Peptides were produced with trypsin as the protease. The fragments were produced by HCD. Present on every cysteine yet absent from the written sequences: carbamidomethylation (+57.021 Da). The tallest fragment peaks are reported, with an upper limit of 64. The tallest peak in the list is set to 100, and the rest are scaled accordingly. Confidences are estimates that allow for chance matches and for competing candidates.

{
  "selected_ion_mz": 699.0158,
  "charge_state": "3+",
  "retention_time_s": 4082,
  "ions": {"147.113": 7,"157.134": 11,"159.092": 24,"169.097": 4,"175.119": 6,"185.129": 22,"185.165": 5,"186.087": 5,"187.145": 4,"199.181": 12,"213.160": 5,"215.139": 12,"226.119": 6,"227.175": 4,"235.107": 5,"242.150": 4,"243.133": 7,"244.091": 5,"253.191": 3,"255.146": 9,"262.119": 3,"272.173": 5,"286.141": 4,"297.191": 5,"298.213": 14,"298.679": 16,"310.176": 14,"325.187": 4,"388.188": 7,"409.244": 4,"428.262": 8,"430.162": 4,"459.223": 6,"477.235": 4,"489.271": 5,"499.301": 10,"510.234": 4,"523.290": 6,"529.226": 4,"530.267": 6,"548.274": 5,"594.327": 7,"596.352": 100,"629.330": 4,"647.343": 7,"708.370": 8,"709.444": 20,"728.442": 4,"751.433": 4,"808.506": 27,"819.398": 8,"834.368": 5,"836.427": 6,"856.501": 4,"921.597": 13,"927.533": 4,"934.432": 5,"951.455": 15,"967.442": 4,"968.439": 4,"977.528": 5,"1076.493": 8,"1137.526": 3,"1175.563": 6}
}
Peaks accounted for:
147.11 y1 +K
310.18 y2 +Y
409.24 y3 +V
523.29 y4 +N
594.33 y5 +A
708.37 y6 +N
836.43 y7 +Q
951.46 y8 +D
1137.53 y9 +W
185.13 b2 +LA
298.21 b3 +L
819.40 y7-NH3
934.43 y8-NH3
157.13 a2
286.14 int IGD
159.09 imm W
First choice: LALIGDFNNWDQNANVYK, probability 99%
Mods: none
Molecular formula: C95H139N25O29
Theoretical neutral mass: 2094.0171 Da
Mass error: +4.1 ppm
Bond coverage: 11 of 17
Measured neutral mass: 2094.026 Da
Order not fixed by the main ion series: L1-A2, I4-N9
Looks chimeric with: ELYAAVENADVIVIPAGVPR, charge 3, m/z 699.39; its peaks: y1 175.12, b2 243.13, y2 272.17, y4 428.26, b4 477.24, y5 499.30, b5 548.27, y6 596.35, b6 647.34, y8 808.51, b10 1076.49, b11 1175.56